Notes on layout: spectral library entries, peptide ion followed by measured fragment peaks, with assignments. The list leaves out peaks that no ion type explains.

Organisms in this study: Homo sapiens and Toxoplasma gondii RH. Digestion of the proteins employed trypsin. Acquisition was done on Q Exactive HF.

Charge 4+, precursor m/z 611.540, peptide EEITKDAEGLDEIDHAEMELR
1000.4548 ... 100 = y8
748.3719 ... 96 = y6
885.4255 ... 89 = y7
679.3115 ... 84 = y11^2+
764.3610 ... 61 = y13^2+
1113.5474 ... 37 = y9
677.3243 ... 30 = y5
698.3355 ... 23 = b6-H2O
921.9126 ... 22 = y16^2+
175.1195 ... 20 = y1
769.3741 ... 18 = b7-H2O
670.3060 ... 17 = y11-H2O^2+
444.2111 ... 13 = int. KDAE
288.2035 ... 13 = y2
500.7318 ... 9 = y8^2+
417.2455 ... 9 = y3
110.0719 ... 8 = immonium H
455.2170 ... 7 = b4-H2O
Estimated probability: 0.99

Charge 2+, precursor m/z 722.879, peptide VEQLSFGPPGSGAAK
975.4924 ... 100 = y11
741.3904 ... 82 = y9
684.3694 ... 76 = y8
888.4622 ... 42 = y10
1088.5677 ... 38 = y12
587.3124 ... 17 = y7
714.3680 ... 16 = precursor-NH3^2+
357.1774 ... 15 = b3
129.1027 ... 7 = y1-H2O
201.1237 ... 6 = a2
229.1187 ... 6 = b2
147.1132 ... 4 = y1
Estimated probability: 0.99